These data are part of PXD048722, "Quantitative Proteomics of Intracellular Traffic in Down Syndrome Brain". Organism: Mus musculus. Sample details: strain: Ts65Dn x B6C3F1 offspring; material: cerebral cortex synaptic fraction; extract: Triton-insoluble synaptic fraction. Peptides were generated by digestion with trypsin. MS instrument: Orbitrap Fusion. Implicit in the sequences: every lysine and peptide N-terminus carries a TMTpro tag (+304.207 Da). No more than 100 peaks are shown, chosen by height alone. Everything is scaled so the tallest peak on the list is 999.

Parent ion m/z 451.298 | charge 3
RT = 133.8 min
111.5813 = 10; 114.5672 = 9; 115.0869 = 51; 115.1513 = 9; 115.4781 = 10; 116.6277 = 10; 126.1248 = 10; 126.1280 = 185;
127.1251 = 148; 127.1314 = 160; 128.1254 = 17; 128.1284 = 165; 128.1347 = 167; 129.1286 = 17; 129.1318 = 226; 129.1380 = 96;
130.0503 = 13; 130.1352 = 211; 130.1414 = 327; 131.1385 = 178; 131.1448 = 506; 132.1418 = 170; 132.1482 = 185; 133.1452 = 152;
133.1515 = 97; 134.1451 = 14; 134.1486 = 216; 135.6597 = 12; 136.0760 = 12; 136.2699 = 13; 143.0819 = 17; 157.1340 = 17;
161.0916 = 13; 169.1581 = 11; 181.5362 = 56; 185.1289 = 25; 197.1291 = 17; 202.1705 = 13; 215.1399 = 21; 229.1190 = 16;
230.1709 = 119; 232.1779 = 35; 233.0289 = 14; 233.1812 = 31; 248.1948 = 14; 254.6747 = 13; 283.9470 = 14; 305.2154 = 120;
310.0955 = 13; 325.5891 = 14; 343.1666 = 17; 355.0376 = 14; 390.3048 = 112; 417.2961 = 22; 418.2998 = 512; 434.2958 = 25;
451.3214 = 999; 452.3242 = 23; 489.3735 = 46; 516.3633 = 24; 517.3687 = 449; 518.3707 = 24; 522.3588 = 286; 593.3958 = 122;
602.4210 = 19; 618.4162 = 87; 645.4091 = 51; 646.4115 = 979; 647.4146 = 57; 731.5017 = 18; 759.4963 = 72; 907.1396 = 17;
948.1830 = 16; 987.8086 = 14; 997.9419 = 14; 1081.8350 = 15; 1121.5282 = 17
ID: LVEIAAK 90%
Calculated monoisotopic mass: 1350.8732 Da; Bond coverage: 5 of 6; Measured neutral mass: 1350.872 Da; Order not fixed by the main ion series: A6-K7
Annotation: 115.0869 [internal-AA-CO]; 126.1248 [reporter ion]; 126.1280 [reporter ion]; 127.1251 [reporter ion]; 127.1314 [reporter ion]; 128.1254 [reporter ion]; 128.1284 [reporter ion]; 128.1347 [reporter ion]; 129.1286 [reporter ion]; 129.1318 [reporter ion]; 129.1380 [reporter ion]; 130.1352 [reporter ion]; 130.1414 [reporter ion]; 131.1385 [reporter ion]; 131.1448 [reporter ion]; 132.1418 [reporter ion]; 132.1482 [reporter ion]; 133.1452 [reporter ion]; 133.1515 [reporter ion]; 134.1451 [reporter ion]; 134.1486 [reporter ion]; 143.0819 [internal-AA]; 157.1340 [internal-IA-CO]; 185.1289 [internal-IA]; 229.1190 [internal-VE]; 305.2154 [intact tag]; 390.3048 [a1]; 418.2998 [b1]; 434.2958 [y1-NH3]; 489.3735 [a2]; 517.3687 [b2]; 518.3707 [b2 iso1]; 522.3588 [y2]; 593.3958 [y3]; 618.4162 [a3]; 646.4115 [b3]; 647.4146 [b3 iso1]; 731.5017 [a4]; 759.4963 [b4]